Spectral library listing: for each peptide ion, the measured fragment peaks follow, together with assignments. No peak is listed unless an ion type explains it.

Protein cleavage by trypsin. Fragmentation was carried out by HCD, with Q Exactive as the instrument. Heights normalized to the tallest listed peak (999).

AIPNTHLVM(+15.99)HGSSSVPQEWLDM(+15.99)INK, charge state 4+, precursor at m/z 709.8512
244.129   85 "y2-NH3"
261.155   352 "y2"
355.161   803 "int(PQE)"
374.241   120 "y3"
375.201   95 "y6 2+"
376.153   143 "int(LDM(+15.99))"
457.276   72 "y4-CH4SO"
459.726   100 "y7-NH3 2+"
468.236   120 "y7 2+"
521.275   209 "y4"
541.240   82 "int(PQEW)"
572.306   202 "y5-CH4SO"
613.311   107 "y10-CH4SO 2+"
636.303   867 "y5"
637.815   108 "b12 2+"
645.312   439 "y10 2+"
664.305   103 "y17 3+"
681.328   127 "b13 2+"
685.388   235 "y6-CH4SO"
715.846   620 "b14-H2O 2+"
724.851   175 "b14 2+"
749.385   892 "y6"
765.379   999 "b15-H2O 2+"
774.385   641 "b15 2+"
871.474   295 "y7-CH4SO"
886.938   164 "b17 2+"
935.466   619 "y7"
951.462   425 "b18 2+"
1000.506   192 "y8-CH4SO"
1046.502   110 "y8-H2O"
1064.509   501 "y8"
1093.512   68 "y19-NH3 2+"
1175.536   86 "y9-NH3"
1192.567   70 "y9"
1289.617   126 "y10"
1345.628   84 "b24 2+"
1547.762   186 "b15"
Certainty: 98%

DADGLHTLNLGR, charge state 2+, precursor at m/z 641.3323
110.072   674 "immonium H"
112.088   115 "immonium R-NH3"
158.092   98 "y1-NH3"
159.077   304 "a2"
175.119   739 "y1"
187.072   376 "b2"
232.140   197 "y2"
302.097   144 "b3"
345.224   96 "y3"
359.119   468 "b4"
396.728   325 "y7-H2O 2+"
405.733   742 "y7 2+"
444.209   205 "a5"
459.269   253 "y4"
462.274   95 "y8 2+"
472.202   95 "b5"
481.781   210 "y9-H2O 2+"
490.785   593 "y9 2+"
548.302   291 "y10 2+"
572.353   394 "y5"
581.262   140 "a6"
583.818   319 "y11 2+"
609.261   311 "b6"
632.327   824 "parent-H2O 2+"
673.399   999 "y6"
810.462   955 "y7"
980.572   120 "y9"
Certainty: 99%

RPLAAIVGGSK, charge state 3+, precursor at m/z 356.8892
84.081   125 "immonium K-NH3"
86.097   999 "immonium L/I"
101.108   12 "immonium K"
129.102   190 "y1-H2O"
130.086   85 "y1-NH3"
147.113   147 "y1"
157.097   25 "int(VG)"
157.133   66 "int(LA-CO)"
175.119   27 "b3-H2O 2+"
185.128   16 "int(LA)"
185.165   52 "int(IV-CO)"
202.082   28 "int(GGS)"
213.159   11 "int(IV)"
214.119   16 "int(VGG)"
216.135   70 "y2-H2O"
224.132   74 "y5 2+"
234.145   123 "y2"
254.161   56 "b2"
273.155   29 "y3-H2O"
291.166   111 "y3"
330.176   51 "y4-H2O"
348.187   842 "y4"
367.245   113 "b3"
410.287   63 "a4"
429.244   29 "y5-H2O"
438.282   266 "b4"
447.256   626 "y5"
481.324   215 "a5"
509.319   886 "b5"
560.338   98 "y6"
594.409   201 "a6"
622.403   454 "b6"
631.377   40 "y7"
Certainty: 99%

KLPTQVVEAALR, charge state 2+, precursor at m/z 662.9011
101.071   36 "immonium Q"
101.108   37 "a1"
171.112   75 "int(PT-CO)"
175.119   105 "y1"
181.097   12 "int(PT-H2O)"
199.108   132 "int(PT)"
214.192   14 "a2"
224.176   73 "b2-H2O"
225.160   30 "b2-NH3"
230.114   28 "int(TQ)"
242.186   188 "b2"
288.202   26 "y2"
309.156   94 "int(PTQ-H2O)"
327.166   137 "int(PTQ)"
339.239   10 "b3"
359.239   26 "y3"
426.233   113 "int(PTQV)"
430.277   98 "y4"
434.256   50 "y8-H2O 2+"
443.260   14 "y8 2+"
493.785   24 "y9 2+"
525.304   41 "int(PTQVV)"
533.305   65 "y10-H2O 2+"
533.801   75 "y10-NH3 2+"
542.311   999 "y10 2+"
559.321   126 "y5"
598.854   194 "y11 2+"
653.898   25 "parent-H2O 2+"
654.394   44 "parent-NH3 2+"
658.388   293 "y6"
757.457   233 "y7"
885.516   224 "y8"
986.562   157 "y9"
1066.591   12 "y10-NH3"
1083.614   896 "y10"
1196.701   83 "y11"
Certainty: 99%

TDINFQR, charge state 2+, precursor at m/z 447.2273
74.061   391 "a1"
84.045   86 "immonium Q-NH3"
86.097   999 "immonium L/I"
88.040   15 "immonium D"
101.071   67 "immonium Q"
120.081   19 "immonium F"
175.119   224 "y1"
189.087   343 "a2"
199.070   17 "b2-H2O"
217.082   500 "b2"
228.134   65 "int(IN)"
286.150   21 "y2-NH3"
303.178   110 "y2"
312.155   23 "b3-H2O"
330.168   20 "b3"
343.163   12 "int(DIN)"
433.216   18 "y3-NH3"
450.245   251 "y3"
547.265   114 "y4-NH3"
564.288   659 "y4"
660.344   17 "y5-NH3"
677.373   469 "y5"
792.403   113 "y6"
Certainty: 99%